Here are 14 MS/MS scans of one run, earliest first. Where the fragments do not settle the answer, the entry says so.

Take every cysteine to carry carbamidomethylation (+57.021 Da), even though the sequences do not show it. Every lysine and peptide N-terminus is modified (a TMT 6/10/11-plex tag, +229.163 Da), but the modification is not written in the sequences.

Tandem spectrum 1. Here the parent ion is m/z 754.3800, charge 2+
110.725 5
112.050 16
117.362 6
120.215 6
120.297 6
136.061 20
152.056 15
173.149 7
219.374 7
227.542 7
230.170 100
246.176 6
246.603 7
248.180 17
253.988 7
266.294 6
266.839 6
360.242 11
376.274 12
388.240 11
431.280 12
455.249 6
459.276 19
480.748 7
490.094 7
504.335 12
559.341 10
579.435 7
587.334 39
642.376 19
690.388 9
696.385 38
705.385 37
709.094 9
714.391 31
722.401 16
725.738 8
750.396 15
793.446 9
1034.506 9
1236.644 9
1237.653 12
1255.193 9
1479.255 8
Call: GTAQYSS[+79.9663]QK - favoured, 75%; or GTAQYS[+79.9663]SQK - outside chance, 25%
These differ only in where the modification sits.
What each peak is for the leading candidate:
230.170 → cleaved tag
587.334 → b4
705.385 → p-H3PO4(2+)
459.276 → b3
722.401 → a5
750.396 → b5
376.274 → y1
431.280 → a3
504.335 → y2
360.242 → a2
388.240 → b2
559.341 → a4
1034.506 → b8-H3PO4

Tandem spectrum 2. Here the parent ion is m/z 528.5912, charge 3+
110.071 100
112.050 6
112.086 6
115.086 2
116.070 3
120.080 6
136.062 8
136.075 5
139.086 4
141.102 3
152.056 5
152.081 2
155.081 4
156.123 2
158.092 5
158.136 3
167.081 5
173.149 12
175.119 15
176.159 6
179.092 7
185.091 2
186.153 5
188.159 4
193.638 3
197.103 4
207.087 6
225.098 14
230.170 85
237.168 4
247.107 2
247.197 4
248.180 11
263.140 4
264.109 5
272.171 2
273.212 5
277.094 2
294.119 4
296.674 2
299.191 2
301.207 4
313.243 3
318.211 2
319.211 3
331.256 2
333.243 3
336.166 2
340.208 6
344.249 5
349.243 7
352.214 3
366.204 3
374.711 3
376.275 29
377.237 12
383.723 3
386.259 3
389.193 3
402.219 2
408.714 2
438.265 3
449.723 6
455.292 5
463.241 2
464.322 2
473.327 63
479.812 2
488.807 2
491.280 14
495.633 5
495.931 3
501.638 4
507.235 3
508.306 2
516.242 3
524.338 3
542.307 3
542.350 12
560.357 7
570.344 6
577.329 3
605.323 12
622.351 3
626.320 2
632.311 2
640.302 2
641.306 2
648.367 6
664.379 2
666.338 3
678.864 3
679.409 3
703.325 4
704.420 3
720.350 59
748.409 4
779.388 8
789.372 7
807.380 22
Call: FNNDSHS[+79.9663]PK - secure, 99%
Bond coverage: 7 of 8
What each peak is:
110.071 → immonium H
230.170 → cleaved tag
473.327 → y2
720.350 → b4
376.275 → y1
807.380 → b5
491.280 → b2
225.098 → internal SH
542.350 → y3-H3PO4
605.323 → b3
377.237 → b1
779.388 → a5
349.243 → a1
789.372 → b5-H2O
120.080 → immonium F
207.087 → internal SH-H2O
340.208 → y4-H3PO4(2+)
197.103 → internal SH-CO
703.325 → b4-NH3
237.168 → y2(2+)
495.931 → p-H3PO4(3+)
577.329 → a3
383.723 → y5-H3PO4(2+)
679.409 → y4-H3PO4
507.235 → b7-H3PO4(2+)
389.193 → y4(2+)

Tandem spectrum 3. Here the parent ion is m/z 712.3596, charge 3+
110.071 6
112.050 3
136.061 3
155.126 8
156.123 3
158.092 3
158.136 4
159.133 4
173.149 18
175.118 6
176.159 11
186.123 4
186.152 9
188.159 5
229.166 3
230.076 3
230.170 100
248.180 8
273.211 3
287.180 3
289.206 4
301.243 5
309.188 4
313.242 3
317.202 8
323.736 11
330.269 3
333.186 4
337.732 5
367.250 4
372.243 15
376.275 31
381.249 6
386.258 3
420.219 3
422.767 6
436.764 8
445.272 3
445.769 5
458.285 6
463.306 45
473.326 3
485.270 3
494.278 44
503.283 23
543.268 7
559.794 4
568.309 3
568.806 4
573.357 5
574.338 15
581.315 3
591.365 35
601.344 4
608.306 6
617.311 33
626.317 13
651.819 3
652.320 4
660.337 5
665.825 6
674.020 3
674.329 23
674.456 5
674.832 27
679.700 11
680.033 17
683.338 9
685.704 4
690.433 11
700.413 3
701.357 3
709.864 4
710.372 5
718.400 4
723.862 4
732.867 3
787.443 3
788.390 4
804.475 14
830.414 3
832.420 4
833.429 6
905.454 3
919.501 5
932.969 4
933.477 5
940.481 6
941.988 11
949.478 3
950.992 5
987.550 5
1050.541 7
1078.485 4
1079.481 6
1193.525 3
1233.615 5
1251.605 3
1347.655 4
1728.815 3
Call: SKS[+79.9663]EDMDNVQSK - secure, 99%
Bond coverage: 9 of 11
What each peak is:
230.170 → cleaved tag
463.306 → y2
494.278 → b5-H3PO4(2+)
591.365 → y3
617.311 → b7-H3PO4(2+)
376.275 → y1
674.832 → b8-H3PO4(2+) isotope
674.329 → b8-H3PO4(2+)
680.033 → p-H3PO4(3+) isotope
372.243 → b3-H3PO4(2+)
574.338 → y3-NH3
804.475 → y5
690.433 → y4
679.700 → p-H3PO4(3+)
436.764 → b4-H3PO4(2+)
317.202 → b1
1050.541 → y7
543.268 → b5(2+)
919.501 → y6
987.550 → b5-H3PO4
1233.615 → b7-H3PO4
337.732 → b2(2+)
573.357 → y3-H2O
674.456 → b2
1347.655 → b8-H3PO4
723.862 → b9-H3PO4(2+)
559.794 → b6-H3PO4(2+)
289.206 → a1
287.180 → y3-H2O(2+)
787.443 → y5-NH3
230.076 → internal DN

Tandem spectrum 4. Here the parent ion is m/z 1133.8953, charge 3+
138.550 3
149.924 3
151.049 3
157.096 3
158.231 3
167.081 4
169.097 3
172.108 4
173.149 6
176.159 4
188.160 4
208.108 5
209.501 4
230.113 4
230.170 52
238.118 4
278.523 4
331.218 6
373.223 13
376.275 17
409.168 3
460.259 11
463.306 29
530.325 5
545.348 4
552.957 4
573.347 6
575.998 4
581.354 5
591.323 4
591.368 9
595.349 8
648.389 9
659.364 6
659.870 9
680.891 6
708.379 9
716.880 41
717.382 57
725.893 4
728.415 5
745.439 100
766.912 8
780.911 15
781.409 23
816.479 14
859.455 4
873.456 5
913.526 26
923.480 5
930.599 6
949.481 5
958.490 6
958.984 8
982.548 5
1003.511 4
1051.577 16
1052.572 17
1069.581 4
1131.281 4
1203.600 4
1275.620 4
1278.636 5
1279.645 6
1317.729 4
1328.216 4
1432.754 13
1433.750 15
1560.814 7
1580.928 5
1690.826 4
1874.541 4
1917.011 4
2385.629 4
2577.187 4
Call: TEIKEEEDQPSTSATQSS[+79.9663]PAPGQSK - probable, 95%
Bond coverage: 16 of 24
What each peak is:
745.439 → y5
717.382 → b8(2+) isotope
230.170 → cleaved tag
716.880 → b8(2+)
463.306 → y2
913.526 → y7
781.409 → b9(2+) isotope
376.275 → y1
1433.750 → b8 isotope
780.911 → b9(2+)
816.479 → y6
373.223 → y5(2+)
1432.754 → b8
460.259 → b2
591.368 → y3
648.389 → y4
659.870 → b7(2+) isotope
1560.814 → b9
331.218 → b1
659.364 → b7(2+)
930.599 → b4
573.347 → b3
530.325 → b5(2+)
923.480 → b12(2+)
728.415 → y5-NH3
982.548 → y8-H3PO4
230.113 → internal TQ
1069.581 → y9-H3PO4
1317.729 → b7
545.348 → a3
169.097 → internal PA

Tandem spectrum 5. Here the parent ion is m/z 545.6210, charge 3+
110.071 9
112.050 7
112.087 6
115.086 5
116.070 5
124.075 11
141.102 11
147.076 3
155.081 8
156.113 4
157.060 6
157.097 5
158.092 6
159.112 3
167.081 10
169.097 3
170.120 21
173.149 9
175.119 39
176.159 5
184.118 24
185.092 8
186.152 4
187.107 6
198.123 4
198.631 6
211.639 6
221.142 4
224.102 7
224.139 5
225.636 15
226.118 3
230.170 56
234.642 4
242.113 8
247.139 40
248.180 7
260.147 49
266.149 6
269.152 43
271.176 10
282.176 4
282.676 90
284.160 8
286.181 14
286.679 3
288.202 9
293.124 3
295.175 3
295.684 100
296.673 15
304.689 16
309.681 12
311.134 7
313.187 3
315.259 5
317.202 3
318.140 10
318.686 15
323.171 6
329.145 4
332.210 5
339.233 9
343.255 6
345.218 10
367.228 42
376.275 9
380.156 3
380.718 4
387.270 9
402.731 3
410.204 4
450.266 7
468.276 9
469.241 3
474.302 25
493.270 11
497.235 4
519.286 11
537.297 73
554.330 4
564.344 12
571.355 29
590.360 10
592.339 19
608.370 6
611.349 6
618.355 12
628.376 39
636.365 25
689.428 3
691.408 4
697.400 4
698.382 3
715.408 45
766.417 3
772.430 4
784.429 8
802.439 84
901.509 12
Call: HTS[+79.9663]VVSSGPSVLR - probable, 95%; or HT[+79.9663]SVVSSGPSVLR - outside chance, 5%
These differ only in where the modification sits.
Bond coverage: 12 of 12
What each peak is for the leading candidate:
802.439 → y8
537.297 → b3-H3PO4
230.170 → cleaved tag
715.408 → y7
269.152 → b3-H3PO4(2+)
367.228 → b1
628.376 → y6
175.119 → y1
571.355 → y5
474.302 → y4
636.365 → b4-H3PO4
184.118 → b1(2+)
318.686 → b4-H3PO4(2+)
225.636 → b2-H2O(2+)
286.181 → y5(2+)
901.509 → y9
318.140 → b3(2+)
167.081 → internal PS-H2O
271.176 → y2-NH3
339.233 → a1
288.202 → y2
387.270 → y3
468.276 → b2
110.071 → immonium H
185.092 → internal PS
242.113 → internal SGP
155.081 → internal GP
284.160 → internal PSV
784.429 → y8-H2O
224.102 → internal SGP-H2O
450.266 → b2-H2O
187.107 → internal VS
158.092 → y1-NH3
266.149 → internal PSV-H2O
112.087 → immonium R-NH3
611.349 → y6-NH3
157.097 → internal PS-CO
554.330 → y5-NH3
234.642 → b2(2+)
697.400 → y7-H2O
329.145 → internal SSGP
159.112 → internal VS-CO
698.382 → y7-NH3
169.097 → internal VS-H2O

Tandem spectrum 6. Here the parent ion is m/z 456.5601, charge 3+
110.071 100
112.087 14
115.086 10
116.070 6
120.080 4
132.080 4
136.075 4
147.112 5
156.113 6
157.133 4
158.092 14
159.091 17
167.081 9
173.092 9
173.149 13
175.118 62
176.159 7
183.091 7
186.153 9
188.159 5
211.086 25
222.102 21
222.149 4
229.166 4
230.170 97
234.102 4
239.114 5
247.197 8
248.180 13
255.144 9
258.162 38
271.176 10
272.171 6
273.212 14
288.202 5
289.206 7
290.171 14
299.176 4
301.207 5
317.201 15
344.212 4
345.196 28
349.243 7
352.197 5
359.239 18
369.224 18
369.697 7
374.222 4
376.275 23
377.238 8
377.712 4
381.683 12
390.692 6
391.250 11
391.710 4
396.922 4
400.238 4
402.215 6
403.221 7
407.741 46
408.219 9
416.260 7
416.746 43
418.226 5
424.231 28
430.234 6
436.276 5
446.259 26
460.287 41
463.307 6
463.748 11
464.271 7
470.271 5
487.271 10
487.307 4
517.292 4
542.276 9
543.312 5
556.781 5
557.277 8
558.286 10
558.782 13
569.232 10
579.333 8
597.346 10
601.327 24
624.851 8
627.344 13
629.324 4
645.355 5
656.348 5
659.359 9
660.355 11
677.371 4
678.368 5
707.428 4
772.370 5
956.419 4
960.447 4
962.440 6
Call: STS[+79.9663]WHTALR - favoured, 75%; or ST[+79.9663]SWHTALR - outside chance, 20%
These differ only in where the modification sits.
What each peak is for the leading candidate:
110.071 → immonium H
230.170 → cleaved tag
175.118 → y1
460.287 → y4
359.239 → y3
159.091 → immonium W
317.201 → b1
112.087 → immonium R-NH3
290.171 → y5-H2O(2+)
158.092 → y1-NH3
271.176 → y2-NH3
597.346 → y5
487.271 → b3-H3PO4
579.333 → y5-H2O
289.206 → a1
288.202 → y2
400.238 → b2-H2O
299.176 → y5(2+)

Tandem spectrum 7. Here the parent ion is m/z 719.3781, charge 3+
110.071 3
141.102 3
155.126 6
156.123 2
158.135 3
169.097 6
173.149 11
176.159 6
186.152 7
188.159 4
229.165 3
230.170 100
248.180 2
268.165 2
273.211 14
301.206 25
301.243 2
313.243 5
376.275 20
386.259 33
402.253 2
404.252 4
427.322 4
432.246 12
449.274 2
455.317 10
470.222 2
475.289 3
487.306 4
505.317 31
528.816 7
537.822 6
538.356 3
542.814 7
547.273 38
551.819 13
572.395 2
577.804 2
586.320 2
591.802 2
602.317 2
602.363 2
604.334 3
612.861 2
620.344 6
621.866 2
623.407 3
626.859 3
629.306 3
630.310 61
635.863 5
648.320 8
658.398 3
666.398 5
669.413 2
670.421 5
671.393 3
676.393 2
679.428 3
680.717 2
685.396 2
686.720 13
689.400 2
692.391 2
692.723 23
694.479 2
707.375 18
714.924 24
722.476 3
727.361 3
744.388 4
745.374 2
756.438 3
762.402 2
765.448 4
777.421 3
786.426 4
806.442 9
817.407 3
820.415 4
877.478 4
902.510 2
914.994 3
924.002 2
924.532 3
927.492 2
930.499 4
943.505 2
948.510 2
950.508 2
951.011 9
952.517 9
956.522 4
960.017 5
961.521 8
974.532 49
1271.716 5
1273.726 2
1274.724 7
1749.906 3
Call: AMDT[+79.9663]PKPAVSDEK - secure, 99%
Bond coverage: 12 of 12
What each peak is:
230.170 → cleaved tag
630.310 → b4-H3PO4
974.532 → y7
547.273 → b3
505.317 → y2
301.206 → b1
714.924 → y9(2+)
376.275 → y1
707.375 → y4
273.211 → a1
686.720 → p-H3PO4(3+)
432.246 → b2
455.317 → internal PK
806.442 → y5
542.814 → b6-H3PO4(2+)
620.344 → y3
169.097 → internal PA
666.398 → y8(2+)
877.478 → y6
487.306 → y2-H2O
956.522 → y7-H2O
427.322 → internal PK-CO
404.252 → a2
727.361 → b5-H3PO4
777.421 → b11-H3PO4(2+)
141.102 → internal PA-CO
756.438 → y10-H3PO4(2+)
623.407 → internal PKPA
626.859 → b8-H3PO4(2+)
722.476 → internal PKPAV
817.407 → b11-H2O(2+)
591.802 → b6(2+)
676.393 → b9-H3PO4(2+)
470.222 → internal PAVSD
268.165 → internal PAV

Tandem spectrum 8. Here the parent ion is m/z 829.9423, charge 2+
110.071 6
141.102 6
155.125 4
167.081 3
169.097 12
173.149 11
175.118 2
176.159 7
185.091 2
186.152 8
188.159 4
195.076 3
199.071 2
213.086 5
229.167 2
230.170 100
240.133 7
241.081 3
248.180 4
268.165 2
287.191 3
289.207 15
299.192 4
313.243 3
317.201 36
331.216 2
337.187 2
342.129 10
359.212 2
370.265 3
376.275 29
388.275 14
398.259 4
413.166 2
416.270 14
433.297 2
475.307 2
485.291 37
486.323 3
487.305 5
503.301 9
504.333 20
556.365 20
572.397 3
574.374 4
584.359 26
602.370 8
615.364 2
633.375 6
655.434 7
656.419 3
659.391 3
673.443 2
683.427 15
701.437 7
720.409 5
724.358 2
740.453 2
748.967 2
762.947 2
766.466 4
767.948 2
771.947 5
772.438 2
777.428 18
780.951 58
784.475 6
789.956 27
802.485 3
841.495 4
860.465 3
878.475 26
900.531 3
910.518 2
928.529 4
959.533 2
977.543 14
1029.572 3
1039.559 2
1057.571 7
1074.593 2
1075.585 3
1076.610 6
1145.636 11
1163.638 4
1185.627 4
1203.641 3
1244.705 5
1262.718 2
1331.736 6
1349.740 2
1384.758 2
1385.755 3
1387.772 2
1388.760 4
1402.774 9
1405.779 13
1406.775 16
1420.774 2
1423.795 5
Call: SVS[+79.9663]VVTGSEQK - secure, 99%
Bond coverage: 10 of 10
What each peak is:
230.170 → cleaved tag
780.951 → p-H3PO4(2+)
485.291 → b3-H3PO4
317.201 → b1
376.275 → y1
584.359 → b4-H3PO4
878.475 → y6
504.333 → y2
777.428 → y5
289.207 → a1
683.427 → b5-H3PO4
416.270 → b2
977.543 → y7
388.275 → a2
1145.636 → y9-H3PO4
1057.571 → b9-H3PO4
1076.610 → y8
633.375 → y3
784.475 → b6-H3PO4
487.305 → y2-NH3
720.409 → y4
1244.705 → y10-H3PO4
841.495 → b7-H3PO4
398.259 → b2-H2O
1185.627 → b10-H3PO4
928.529 → b8-H3PO4
860.465 → y6-H2O
486.323 → y2-H2O
615.364 → y3-H2O
959.533 → y7-H2O

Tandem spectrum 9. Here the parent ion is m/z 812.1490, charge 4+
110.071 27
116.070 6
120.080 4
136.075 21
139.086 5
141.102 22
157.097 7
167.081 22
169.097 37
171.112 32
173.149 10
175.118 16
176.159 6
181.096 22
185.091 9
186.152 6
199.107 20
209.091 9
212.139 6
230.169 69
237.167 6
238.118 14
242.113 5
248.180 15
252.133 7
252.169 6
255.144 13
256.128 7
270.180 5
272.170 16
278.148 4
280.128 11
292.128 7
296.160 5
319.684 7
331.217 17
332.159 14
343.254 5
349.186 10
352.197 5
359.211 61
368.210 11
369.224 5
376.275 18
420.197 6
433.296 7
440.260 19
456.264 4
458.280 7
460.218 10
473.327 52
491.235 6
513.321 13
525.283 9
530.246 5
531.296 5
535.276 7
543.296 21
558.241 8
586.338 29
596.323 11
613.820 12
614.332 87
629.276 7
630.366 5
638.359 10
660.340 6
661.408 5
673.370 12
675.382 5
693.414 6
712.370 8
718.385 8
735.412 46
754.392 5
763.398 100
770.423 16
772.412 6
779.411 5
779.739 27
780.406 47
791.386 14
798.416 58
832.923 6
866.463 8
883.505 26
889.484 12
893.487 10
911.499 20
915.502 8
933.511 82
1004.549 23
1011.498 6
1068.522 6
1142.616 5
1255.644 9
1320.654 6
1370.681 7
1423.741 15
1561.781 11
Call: EPSAPSIPT[+79.9663]PAYQSSPAGGHAPTPPTPAPR - outside chance, 35%; or EPSAPSIPTPAYQSS[+79.9663]PAGGHAPTPPTPAPR - outside chance, 35%; or EPSAPSIPTPAY[+79.9663]QSSPAGGHAPTPPTPAPR - outside chance, 20%; or EPSAPSIPTPAYQS[+79.9663]SPAGGHAPTPPTPAPR - outside chance, 10%
These differ only in where the modification sits.
What each peak is for the leading candidate:
614.332 → b4
933.511 → y9
230.169 → cleaved tag
359.211 → b1
798.416 → b6
780.406 → b6-H2O
735.412 → y7
169.097 → internal AP
171.112 → internal PT-CO
586.338 → a4
110.071 → immonium H
883.505 → a7
1004.549 → y10
167.081 → internal PS-H2O
141.102 → internal AP-CO
181.096 → internal PT-H2O
543.296 → b3
136.075 → immonium Y
911.499 → b7
199.107 → internal PT
440.260 → y4
331.217 → a1
770.423 → a6
175.118 → y1
272.170 → y2
1423.741 → y15
332.159 → internal PAY
238.118 → internal PSA-H2O
255.144 → y2-NH3
596.323 → b4-H2O
368.210 → y7(2+)
638.359 → y6
893.487 → b7-H2O
460.218 → internal PAYQ
185.091 → internal PS
525.283 → b3-H2O
1255.644 → y13
712.370 → y15(2+)
718.385 → y7-NH3
915.502 → y9-H2O
157.097 → internal PS-CO
292.128 → internal YQ
256.128 → internal PSA
319.684 → y6(2+)
491.235 → internal PAGGHA
420.197 → internal PAGGH
296.160 → internal PTP
456.264 → b2
278.148 → internal PTP-H2O

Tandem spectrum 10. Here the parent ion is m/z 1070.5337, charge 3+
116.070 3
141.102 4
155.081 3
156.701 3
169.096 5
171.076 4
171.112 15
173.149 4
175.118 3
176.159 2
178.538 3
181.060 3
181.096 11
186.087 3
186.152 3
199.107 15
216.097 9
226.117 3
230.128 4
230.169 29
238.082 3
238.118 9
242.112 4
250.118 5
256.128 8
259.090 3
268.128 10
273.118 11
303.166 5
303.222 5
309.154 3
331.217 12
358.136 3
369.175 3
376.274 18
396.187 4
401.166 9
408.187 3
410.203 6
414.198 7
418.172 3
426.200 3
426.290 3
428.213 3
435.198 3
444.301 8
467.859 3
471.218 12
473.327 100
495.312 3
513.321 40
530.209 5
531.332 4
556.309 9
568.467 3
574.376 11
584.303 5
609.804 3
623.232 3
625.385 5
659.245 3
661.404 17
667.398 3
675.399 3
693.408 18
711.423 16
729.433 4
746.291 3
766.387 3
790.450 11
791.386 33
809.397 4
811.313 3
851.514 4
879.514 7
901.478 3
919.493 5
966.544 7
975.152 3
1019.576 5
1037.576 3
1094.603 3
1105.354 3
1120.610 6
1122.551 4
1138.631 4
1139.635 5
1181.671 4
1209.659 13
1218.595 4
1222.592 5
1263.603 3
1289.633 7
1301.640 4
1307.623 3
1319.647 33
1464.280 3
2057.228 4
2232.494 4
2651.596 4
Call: TLS[+79.9663]PTPASATAPTSQGIPTSDEESTPK - uncertain, 60%; or TLSPT[+79.9663]PASATAPTSQGIPTSDEESTPK - outside chance, 35%
These differ only in where the modification sits.
What each peak is for the leading candidate:
473.327 → y2
513.321 → b3-H3PO4
791.386 → b5-H2O
1319.647 → y10
230.169 → cleaved tag
376.274 → y1
661.404 → y4
711.423 → b5-H3PO4
171.112 → internal GI
199.107 → internal PT
1209.659 → b11-H3PO4
471.218 → internal PTSQG
331.217 → b1
574.376 → y3
273.118 → internal SQG
181.096 → internal PT-H2O
790.450 → y5
216.097 → internal SQ
238.118 → internal PAS-H2O
401.166 → internal PTSD
444.301 → b2
256.128 → internal PAS
966.544 → b8-H3PO4
1289.633 → b11-H2O
414.198 → internal PTSQ
879.514 → b7-H3PO4
530.209 → internal PTSDE
303.222 → a1
919.493 → y6
1222.592 → y9
169.096 → internal PA
1139.635 → b10-H3PO4 isotope
584.303 → internal PTSQGI
1138.631 → b10-H3PO4
1301.640 → y10-H2O
141.102 → internal PA-CO
809.397 → b5
1218.595 → b10-H2O
1307.623 → b11
901.478 → y6-H2O
1037.576 → b9-H3PO4
428.213 → internal PASAT
426.290 → b2-H2O
186.087 → internal QG
659.245 → internal PTSDEE
259.090 → internal EE

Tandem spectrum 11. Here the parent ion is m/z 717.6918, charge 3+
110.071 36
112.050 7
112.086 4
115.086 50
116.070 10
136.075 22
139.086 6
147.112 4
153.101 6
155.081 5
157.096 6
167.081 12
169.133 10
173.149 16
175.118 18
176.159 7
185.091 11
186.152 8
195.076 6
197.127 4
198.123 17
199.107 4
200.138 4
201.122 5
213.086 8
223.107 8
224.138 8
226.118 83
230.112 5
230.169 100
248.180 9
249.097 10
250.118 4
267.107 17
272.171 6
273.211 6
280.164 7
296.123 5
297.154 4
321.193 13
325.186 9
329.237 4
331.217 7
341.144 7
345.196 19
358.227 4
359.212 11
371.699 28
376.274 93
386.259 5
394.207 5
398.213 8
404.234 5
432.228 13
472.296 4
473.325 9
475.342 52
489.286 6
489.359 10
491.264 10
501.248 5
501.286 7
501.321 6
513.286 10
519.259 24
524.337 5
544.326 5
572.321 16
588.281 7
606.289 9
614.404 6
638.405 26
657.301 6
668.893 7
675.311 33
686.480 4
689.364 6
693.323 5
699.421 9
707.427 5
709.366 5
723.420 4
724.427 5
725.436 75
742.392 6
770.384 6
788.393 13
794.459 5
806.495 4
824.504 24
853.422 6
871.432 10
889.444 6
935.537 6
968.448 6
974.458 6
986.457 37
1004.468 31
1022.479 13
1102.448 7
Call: DSSSSLT[+79.9663]DPQVSYVK - favoured, 65%; or DSSSS[+79.9663]LTDPQVSYVK - outside chance, 35%
These differ only in where the modification sits.
What each peak is for the leading candidate:
230.169 → cleaved tag
376.274 → y1
725.436 → y4
475.342 → y2
675.311 → b5-H2O
1004.468 → b8-H3PO4
638.405 → y3
519.259 → b3
824.504 → y5
136.075 → immonium Y
345.196 → b1
788.393 → b6-H2O
432.228 → b2
491.264 → a3
606.289 → b4
325.186 → internal PQV
341.144 → internal DPQ
1102.448 → b8
588.281 → b4-H2O
935.537 → y6-NH3
889.444 → b7-H3PO4
693.323 → b5
707.427 → y4-H2O
501.248 → b3-H2O
404.234 → a2
806.495 → y5-H2O

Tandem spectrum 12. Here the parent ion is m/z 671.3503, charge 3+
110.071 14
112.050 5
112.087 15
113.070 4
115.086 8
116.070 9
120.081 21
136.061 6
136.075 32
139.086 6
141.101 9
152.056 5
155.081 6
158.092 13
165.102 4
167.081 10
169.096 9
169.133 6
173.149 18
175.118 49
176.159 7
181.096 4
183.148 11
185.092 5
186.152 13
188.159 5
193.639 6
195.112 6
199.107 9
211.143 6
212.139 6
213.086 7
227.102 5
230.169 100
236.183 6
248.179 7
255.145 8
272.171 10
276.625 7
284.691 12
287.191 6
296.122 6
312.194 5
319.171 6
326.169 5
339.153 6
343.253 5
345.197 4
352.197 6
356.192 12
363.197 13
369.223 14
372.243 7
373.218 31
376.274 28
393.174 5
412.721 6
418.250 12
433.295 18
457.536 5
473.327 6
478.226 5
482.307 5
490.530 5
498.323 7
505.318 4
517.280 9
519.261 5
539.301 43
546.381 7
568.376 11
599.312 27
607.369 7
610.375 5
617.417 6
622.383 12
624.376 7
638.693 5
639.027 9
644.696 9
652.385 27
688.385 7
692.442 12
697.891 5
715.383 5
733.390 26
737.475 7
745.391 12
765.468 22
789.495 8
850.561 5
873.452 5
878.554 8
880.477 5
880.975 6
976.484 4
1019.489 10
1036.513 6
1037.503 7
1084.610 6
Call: TSISDPPES[+79.9663]PPLLPPR - secure, 99%
Bond coverage: 8 of 15
What each peak is:
230.169 → cleaved tag
175.118 → y1
733.390 → b5
112.087 → immonium R-NH3
369.223 → y3
158.092 → y1-NH3
692.442 → y6
418.250 → b2
272.171 → y2
639.027 → p-H3PO4(3+) isotope
789.495 → y7
255.145 → y2-NH3
352.197 → y3-NH3
1084.610 → y10-H3PO4
638.693 → p-H3PO4(3+)
715.383 → b5-H2O
482.307 → y4

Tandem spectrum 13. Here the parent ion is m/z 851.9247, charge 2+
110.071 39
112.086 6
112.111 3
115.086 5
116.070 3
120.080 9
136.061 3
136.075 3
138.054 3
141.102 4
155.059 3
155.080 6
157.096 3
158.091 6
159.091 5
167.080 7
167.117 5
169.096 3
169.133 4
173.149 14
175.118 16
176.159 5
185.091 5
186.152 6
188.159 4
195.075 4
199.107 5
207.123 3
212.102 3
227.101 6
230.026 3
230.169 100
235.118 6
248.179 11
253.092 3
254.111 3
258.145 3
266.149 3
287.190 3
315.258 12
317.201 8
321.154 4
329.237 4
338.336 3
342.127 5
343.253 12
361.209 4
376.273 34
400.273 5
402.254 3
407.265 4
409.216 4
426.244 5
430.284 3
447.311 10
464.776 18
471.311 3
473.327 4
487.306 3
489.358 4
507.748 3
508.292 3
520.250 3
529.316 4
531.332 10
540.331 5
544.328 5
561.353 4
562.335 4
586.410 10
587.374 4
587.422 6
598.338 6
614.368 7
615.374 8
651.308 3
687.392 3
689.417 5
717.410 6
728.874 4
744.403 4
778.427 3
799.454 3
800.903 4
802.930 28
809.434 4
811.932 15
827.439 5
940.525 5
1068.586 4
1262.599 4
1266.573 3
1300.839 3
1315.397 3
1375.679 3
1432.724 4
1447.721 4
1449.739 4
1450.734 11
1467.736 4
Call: LGESQT[+79.9663]LQQFSR - favoured, 80%; or LGES[+79.9663]QTLQQFSR - outside chance, 15%
These differ only in where the modification sits.
What each peak is for the leading candidate:
230.169 → cleaved tag
802.930 → p-H3PO4(2+)
175.118 → y1
343.253 → b1
315.258 → a1
120.080 → immonium F
112.086 → immonium R-NH3
598.338 → b4-H2O
158.091 → y1-NH3
827.439 → b6-H3PO4
400.273 → b2
940.525 → b7-H3PO4
1068.586 → b8-H3PO4
529.316 → b3
1262.599 → y11-H3PO4
744.403 → b5
409.216 → y3
520.250 → y4-NH3

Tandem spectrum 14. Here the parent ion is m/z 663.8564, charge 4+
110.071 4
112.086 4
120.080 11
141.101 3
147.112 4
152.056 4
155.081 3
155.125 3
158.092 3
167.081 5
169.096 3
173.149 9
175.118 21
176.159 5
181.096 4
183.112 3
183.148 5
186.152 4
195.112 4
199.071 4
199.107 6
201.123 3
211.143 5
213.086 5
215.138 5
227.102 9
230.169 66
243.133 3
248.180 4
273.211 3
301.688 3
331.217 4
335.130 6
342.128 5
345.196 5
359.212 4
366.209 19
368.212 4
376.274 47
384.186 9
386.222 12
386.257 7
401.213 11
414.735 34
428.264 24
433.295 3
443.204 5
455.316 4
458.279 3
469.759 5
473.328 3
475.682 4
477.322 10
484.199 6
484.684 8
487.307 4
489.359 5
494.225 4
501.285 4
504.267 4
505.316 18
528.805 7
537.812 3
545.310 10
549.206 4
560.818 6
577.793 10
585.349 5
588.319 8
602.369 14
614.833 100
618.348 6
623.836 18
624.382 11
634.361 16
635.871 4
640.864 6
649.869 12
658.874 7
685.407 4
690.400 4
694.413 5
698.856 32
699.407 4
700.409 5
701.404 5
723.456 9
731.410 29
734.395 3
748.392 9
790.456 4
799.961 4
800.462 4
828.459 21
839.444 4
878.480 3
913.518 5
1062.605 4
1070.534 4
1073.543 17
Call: SS[+79.9663]PKSEIEVISEPPEEK - favoured, 75%; or S[+79.9663]SPKSEIEVISEPPEEK - outside chance, 25%
These differ only in where the modification sits.
What each peak is for the leading candidate:
230.169 → cleaved tag
376.274 → y1
414.735 → y5(2+)
698.856 → b8(2+)
731.410 → y4
828.459 → y5
366.209 → y4(2+)
505.316 → y2
634.361 → y3
649.869 → b8-H3PO4(2+)
386.222 → b2-H3PO4
577.793 → b6(2+)
748.392 → b9(2+)
528.805 → b6-H3PO4(2+)
484.199 → b2
913.518 → internal PKSEIE
469.759 → b4(2+)
585.349 → b7-H3PO4(2+)
504.267 → b5-H2O(2+)
839.444 → b11-H2O(2+)
699.407 → b9-H3PO4(2+)
487.307 → y2-H2O

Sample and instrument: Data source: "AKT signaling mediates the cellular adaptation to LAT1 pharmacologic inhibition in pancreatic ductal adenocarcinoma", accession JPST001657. Origin (species): Homo sapiens. Cell lysates digested, labelled with tandem mass tags, phosphopeptides enriched by immobilized metal affinity chromatography (stepwise elution fractions); LC-MS/MS on a Q Exactive with MS2-based TMT quantitation. Protein cleavage by trypsin. Spectrometer: Q Exactive.